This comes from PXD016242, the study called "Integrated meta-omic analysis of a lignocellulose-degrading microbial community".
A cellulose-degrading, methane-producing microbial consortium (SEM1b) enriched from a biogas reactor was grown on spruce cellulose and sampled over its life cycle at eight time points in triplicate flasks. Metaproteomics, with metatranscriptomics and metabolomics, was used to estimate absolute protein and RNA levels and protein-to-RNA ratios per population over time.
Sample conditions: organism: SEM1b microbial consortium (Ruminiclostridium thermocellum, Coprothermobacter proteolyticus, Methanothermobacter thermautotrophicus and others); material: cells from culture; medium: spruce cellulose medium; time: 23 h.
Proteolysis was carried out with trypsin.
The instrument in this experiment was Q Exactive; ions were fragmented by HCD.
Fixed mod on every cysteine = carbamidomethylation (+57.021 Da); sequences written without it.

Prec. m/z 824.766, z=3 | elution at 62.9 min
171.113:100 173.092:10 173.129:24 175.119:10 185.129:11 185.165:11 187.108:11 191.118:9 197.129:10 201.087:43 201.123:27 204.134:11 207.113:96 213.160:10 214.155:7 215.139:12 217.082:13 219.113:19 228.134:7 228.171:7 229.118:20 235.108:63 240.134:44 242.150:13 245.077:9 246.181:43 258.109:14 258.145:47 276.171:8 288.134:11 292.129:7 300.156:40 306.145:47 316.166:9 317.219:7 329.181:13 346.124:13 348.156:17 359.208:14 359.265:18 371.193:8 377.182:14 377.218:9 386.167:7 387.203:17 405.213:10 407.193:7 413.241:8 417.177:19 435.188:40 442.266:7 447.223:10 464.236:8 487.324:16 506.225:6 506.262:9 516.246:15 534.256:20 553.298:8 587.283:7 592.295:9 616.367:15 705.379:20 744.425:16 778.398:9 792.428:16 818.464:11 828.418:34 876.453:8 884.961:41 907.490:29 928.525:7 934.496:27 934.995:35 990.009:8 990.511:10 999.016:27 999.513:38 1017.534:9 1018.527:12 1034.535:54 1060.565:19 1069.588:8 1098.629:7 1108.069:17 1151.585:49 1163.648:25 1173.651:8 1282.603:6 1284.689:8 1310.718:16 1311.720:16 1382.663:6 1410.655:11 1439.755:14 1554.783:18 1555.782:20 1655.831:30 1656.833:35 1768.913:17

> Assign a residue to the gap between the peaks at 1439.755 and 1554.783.
Peak-to-peak difference 115.028; matches aspartate (D), residue mass 115.027.

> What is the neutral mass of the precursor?
2471.276 Da. Working: subtract the proton mass 1.00728 from the m/z, then multiply by 3.

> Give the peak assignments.
171.113  b2
173.092  int. AE-CO
185.165  int. VL-CO
187.108  int. VS
191.118  int. FA-CO
197.129  int. LT-H2O
201.087  int. AE
201.123  int. EV-CO
207.113  int. SF-CO
213.160  int. VL
214.155  int. QI-CO
215.139  int. LT
217.082  int. TD
219.113  int. FA
228.171  y2-H2O
229.118  int. EV
235.108  int. SF
240.134  b3-H2O
242.150  int. QI
245.077  int. DE
246.181  y2
258.109  int. QQ[+0.9840]
258.145  b3
276.171  int. FK
288.134  int. SFA-H2O
292.129  int. QY
300.156  int. AEV
306.145  int. SFA
346.124  int. TDE
348.156  int. FAE
359.265  y3
371.193  int. Q[+0.9840]QI
377.218  a4
386.167  int. QQ[+0.9840]Q
387.203  b4-H2O
405.213  b4
413.241  int. AEVL
435.188  int. SFAE
447.223  int. FAEV
487.324  y4
587.283  b6-H2O
616.367  y5
744.425  y6
828.418  y13++
876.453  y14-NH3++
884.961  y14++
907.490  y7
934.496  y15++
934.995  y15++ 13C
990.009  y16-H2O++
990.511  y16-NH3++
999.016  y16++
999.513  y16++ 13C
1018.527  y8-NH3
1034.535  y17++
1108.069  y18++
1151.585  y19++
1163.648  y9
1310.718  y10
1311.720  y10 13C
1439.755  y11
1554.783  y12
1555.782  y12 13C
1655.831  y13
1656.833  y13 13C
1768.913  y14

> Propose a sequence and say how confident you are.
  AVSFAEVLTDEFKQYQQ[+0.9840]QIVK (95%)